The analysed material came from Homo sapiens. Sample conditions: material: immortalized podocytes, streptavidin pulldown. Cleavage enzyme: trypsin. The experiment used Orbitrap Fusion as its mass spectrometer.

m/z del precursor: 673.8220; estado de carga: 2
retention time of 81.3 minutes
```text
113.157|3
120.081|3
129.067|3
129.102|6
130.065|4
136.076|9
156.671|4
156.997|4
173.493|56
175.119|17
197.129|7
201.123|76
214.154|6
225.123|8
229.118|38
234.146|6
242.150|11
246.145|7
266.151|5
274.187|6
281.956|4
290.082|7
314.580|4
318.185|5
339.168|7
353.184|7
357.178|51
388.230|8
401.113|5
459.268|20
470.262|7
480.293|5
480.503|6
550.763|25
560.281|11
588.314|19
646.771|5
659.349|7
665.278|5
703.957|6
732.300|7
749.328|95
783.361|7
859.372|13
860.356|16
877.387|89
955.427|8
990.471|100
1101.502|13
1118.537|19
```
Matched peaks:
y1+ 175.12
a2+ 201.12
int(LQ-CO) 214.15
b2+ 229.12
int(LQ) 242.15
y2+ 274.19
int(QC(cm)) 290.08
b3-H2O+ 339.17
b3+ 357.18
y3+ 388.23
y4+ 459.27
b4+ 470.26
y9-H2O++ 550.76
y5+ 588.31
y6-NH3+ 732.30
y6+ 749.33
y7-H2O+ 859.37
y7-NH3+ 860.36
y7+ 877.39
y8+ 990.47
y9-NH3+ 1101.50
y9+ 1118.54
Proposed peptide: DLQLQC(cm)EANVR 0.99
Formula: C54H91N17O21S; Theoretical neutral mass: 1345.6296 Da; Share of listed intensity explained: 75%; Protein: STE20-like serine/threonine-protein kinase (SLK, Q9H2G2); Protein positions: 1133-1143; Observed mass: 1345.629 Da; Order not shown by the fragments: D1-L2